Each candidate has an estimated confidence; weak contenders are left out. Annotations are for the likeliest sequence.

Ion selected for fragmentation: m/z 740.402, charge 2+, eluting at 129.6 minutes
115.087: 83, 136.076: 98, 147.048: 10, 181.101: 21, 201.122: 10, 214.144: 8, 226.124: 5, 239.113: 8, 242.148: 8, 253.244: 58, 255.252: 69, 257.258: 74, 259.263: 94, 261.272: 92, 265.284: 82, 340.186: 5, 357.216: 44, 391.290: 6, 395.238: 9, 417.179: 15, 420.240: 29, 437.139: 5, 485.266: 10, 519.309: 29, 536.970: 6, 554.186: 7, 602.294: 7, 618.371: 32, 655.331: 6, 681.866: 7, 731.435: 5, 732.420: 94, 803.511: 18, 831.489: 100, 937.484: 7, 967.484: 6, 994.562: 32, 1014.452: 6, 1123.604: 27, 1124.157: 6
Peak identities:
357.216: y(3) +PQL
420.240: b(1) +(tmtpro)-D
519.309: b(2) +V
618.371: b(3) +V
732.420: b(4) +N
831.489: b(5) +V
994.562: b(6) +Y
1123.604: b(7) +E
242.148: y(2)-H2O
340.186: y(3)-NH3
136.076: imm. Y
Peptide candidates: {"(tmtpro)-DVVNVYEPQL": 0.99}
Elemental formula: C61[13C]7H107N13[15N]2O21 | Theoretical neutral mass: 1478.7941 Da | Explained intensity: 40% | Source protein: UDP-N-acetylhexosamine pyrophosphorylase (Uap1, A0A9J7G2E2) | Protein positions: 385-394 | Residues whose order the peaks leave open: P8-L10

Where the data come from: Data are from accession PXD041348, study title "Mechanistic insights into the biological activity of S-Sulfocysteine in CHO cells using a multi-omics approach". In terms of species, the sample is from Cricetulus griseus. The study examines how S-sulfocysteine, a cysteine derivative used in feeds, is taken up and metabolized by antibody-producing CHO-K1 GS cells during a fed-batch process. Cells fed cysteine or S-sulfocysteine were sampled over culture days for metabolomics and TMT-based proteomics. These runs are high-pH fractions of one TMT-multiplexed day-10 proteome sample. Sample details: run type: fraction series; strain: CHO-K1 GS; material: cells; extract: tryptic peptides, high pH reversed-phase fraction; fraction: fraction 1. The protease here was trypsin. Instrument used: timsTOF Pro.